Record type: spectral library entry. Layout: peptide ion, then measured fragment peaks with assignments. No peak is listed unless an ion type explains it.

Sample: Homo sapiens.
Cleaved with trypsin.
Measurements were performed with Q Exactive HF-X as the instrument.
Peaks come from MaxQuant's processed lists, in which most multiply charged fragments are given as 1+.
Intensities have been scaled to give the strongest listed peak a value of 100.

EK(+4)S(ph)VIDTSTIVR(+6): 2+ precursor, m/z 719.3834
244.160|45 b2-H2O
262.171|14 b2
581.373|12 y5
682.421|31 y6
797.450|71 y7
910.535|76 y8
1009.605|31 y9
1078.623|100 y10-H3PO4
1176.592|17 y10
Assignment confidence: 99%

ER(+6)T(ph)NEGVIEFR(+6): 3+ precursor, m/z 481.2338
215.139|6 IE-CO internal
243.135|7 IE internal
285.671|8 y4++
292.172|5 b2
311.183|11 y2-NH3
328.209|57 y2
439.240|7 y3-H2O
457.251|55 y3
489.253|16 b4-H3PO4
553.316|4 y4-NH3
569.222|8 b4-H2O
570.338|100 y4
618.296|5 b5-H3PO4
669.409|10 y5
675.316|25 b6-H3PO4
698.262|6 b5-H2O
716.275|4 b5
726.431|17 y6
755.281|28 b6-H2O
773.289|16 b6
774.397|5 b7-H3PO4
854.365|8 b7-H2O
872.369|8 b7
Assignment confidence: 99%